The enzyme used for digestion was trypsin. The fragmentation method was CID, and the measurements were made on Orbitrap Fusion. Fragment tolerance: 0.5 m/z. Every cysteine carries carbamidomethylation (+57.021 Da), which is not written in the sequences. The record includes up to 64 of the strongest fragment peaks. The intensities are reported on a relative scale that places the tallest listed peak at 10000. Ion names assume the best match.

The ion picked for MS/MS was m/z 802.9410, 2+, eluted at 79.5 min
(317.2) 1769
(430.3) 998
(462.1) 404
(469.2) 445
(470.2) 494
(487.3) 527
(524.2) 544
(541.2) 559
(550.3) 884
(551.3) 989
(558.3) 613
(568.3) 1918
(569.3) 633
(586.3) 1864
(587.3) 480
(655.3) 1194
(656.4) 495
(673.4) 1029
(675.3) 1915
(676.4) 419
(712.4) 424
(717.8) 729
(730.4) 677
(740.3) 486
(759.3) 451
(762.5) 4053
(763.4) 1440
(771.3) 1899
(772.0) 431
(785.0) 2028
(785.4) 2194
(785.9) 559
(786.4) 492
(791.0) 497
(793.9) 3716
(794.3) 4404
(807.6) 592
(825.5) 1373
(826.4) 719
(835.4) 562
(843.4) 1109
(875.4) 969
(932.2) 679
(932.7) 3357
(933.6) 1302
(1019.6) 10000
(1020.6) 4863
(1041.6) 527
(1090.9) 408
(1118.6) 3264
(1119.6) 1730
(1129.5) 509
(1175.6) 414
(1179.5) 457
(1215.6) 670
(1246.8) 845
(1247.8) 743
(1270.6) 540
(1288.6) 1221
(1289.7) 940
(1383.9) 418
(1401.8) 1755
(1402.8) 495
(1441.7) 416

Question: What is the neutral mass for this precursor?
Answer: 1603.867 Da, calculated as (m/z − 1.00728) × 2.

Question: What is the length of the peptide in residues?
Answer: Length: 17 residues.

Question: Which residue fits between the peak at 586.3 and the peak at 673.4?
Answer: Here the gap is 87.1, a match for serine (S) with its residue mass of 87.0.

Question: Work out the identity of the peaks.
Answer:
ion	m/z
y11	1019.6
y11 M+1	1020.6
parent-H2O(2+)	794.3
y8	762.5
y10	932.7
y12	1118.6
b6-H2O	568.3
y7	675.3
b6	586.3
y3	317.2
b15	1401.8
y12 M+1	1119.6
y8 M+1	763.4
b9-H2O	825.5
y10 M+1	933.6
b14	1288.6
b7-H2O	655.3
b9	843.4
b7	673.4
y4	430.3
y9	875.4
b14 M+1	1289.7
y13	1246.8
y13 M+1	1247.8
y15(2+)	717.8
b8	730.4
a6	558.3
b14-H2O	1270.6
b5	487.3
b15 M+1	1402.8
b5-NH3	470.2
b6 M+1	587.3
b5-H2O	469.2
b8-H2O	712.4
y7 M+1	676.4
b15-H2O	1383.9
b16-NH3	1441.7
b13	1175.6

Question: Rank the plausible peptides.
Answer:
1) IGTSQVSGLSSSAILGK - 0.99